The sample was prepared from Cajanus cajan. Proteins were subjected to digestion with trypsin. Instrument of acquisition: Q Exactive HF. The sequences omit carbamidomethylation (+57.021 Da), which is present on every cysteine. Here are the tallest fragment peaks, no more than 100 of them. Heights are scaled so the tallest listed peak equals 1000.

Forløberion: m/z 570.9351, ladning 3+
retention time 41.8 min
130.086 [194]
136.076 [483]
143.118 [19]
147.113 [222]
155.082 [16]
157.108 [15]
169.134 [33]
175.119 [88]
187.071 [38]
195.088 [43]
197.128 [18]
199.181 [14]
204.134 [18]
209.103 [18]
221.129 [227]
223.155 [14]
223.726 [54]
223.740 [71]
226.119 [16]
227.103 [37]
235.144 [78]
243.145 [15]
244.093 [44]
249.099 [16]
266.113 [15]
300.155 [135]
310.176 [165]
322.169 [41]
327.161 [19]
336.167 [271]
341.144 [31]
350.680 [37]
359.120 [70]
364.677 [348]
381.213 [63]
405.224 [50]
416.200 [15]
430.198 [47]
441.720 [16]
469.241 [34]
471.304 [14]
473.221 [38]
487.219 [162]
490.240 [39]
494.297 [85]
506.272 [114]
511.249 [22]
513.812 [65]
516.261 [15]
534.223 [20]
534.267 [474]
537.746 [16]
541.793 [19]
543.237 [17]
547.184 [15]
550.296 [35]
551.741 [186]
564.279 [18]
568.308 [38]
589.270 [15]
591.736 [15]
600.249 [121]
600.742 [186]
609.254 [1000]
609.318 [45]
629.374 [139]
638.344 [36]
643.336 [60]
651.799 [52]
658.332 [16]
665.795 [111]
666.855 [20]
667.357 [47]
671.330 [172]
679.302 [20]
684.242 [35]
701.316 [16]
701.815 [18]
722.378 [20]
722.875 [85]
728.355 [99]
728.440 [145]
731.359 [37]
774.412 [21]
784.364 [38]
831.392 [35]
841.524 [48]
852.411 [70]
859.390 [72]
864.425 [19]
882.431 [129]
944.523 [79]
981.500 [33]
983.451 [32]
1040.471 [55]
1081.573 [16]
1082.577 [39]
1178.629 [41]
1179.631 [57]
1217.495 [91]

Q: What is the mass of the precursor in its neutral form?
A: Subtract 1.00728 from the m/z and multiply the result by 3: 1709.783 Da.

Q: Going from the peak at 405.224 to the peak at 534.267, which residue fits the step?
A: Peak-to-peak difference 129.043; matches glutamate (E), residue mass 129.043.

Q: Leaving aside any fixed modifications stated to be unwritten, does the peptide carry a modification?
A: None.

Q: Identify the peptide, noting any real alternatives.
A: RFTEHGMNEDLAYK
Probability: 0.99

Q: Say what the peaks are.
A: 130.086 (y1-NH3), 136.076 (imm Y), 147.113 (y1), 195.088 (internal-HG), 244.093 (internal-NE), 300.155 (internal-DLA), 310.176 (y2), 327.161 (b5-H2O(2+)), 336.167 (b5(2+)), 359.120 (internal-NED), 364.677 (b6(2+)), 381.213 (y3), 405.224 (b3), 430.198 (b7(2+)), 487.219 (b8(2+)), 494.297 (y4), 506.272 (a4), 516.261 (b4-H2O), 534.267 (b4), 551.741 (b9(2+)), 589.270 (y10(2+)), 600.249 (b10-H2O(2+)), 600.742 (b10-NH3(2+)), 609.254 (b10(2+)), 643.336 (a5), 665.795 (b11(2+)), 671.330 (b5), 701.316 (b12(2+)), 701.815 (b12(2+) iso1), 831.392 (a7), 852.411 (y7), 859.390 (b7), 983.451 (y8), 1040.471 (y9), 1217.495 (b10)
Likely co-fragmented peptide: TFQGPPHGIQVERDK (3+, m/z 570.30): 774.412 (y6), 944.523 (y8), 1081.573 (y9), 1178.629 (y10)